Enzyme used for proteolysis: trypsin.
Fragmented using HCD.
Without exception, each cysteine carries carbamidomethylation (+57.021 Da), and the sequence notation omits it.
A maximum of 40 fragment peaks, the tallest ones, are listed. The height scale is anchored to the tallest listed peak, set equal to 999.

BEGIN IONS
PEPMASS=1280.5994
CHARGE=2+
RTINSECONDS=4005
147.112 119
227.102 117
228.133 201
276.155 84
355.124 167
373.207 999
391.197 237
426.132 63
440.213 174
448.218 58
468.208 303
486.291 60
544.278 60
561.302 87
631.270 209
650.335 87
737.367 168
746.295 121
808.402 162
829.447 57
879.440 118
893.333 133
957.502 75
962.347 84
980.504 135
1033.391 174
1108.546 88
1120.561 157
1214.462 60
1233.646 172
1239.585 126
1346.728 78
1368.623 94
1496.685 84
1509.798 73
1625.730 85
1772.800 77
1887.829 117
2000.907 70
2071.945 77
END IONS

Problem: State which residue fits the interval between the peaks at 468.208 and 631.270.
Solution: The distance between the peaks is 163.062, which fits the residue mass of tyrosine (Y), 163.063.

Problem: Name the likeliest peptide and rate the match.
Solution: [-17.0265]-QQDLYDM[+15.9949]SAYILYQNQTIPEK
Certainty: confident

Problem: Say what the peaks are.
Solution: y1 147.112, internal-PE 227.102, y2 276.155, b3 355.124, y3 373.207, internal-YDM[+15.9949] 426.132, a4 440.213, b4 468.208, y4 486.291, b5 631.270, b6 746.295, y7 829.447, b7 893.333, y8 957.502, b8-H2O 962.347, b9-H2O 1033.391, y9 1120.561, b10 1214.462, y10 1233.646, y11 1346.728, y12 1509.798
Probably mixed in: LNYVALDFEQEMQTAASSSSLEK [z=2] - b2 228.133, b3 391.197, b5 561.302, y6 650.335, y7 737.367, y8 808.402, y9 879.440, y11 1108.546, y12 1239.585, y13 1368.623, y14 1496.685, y15 1625.730, y16 1772.800, y17 1887.829, y18 2000.907, y19 2071.945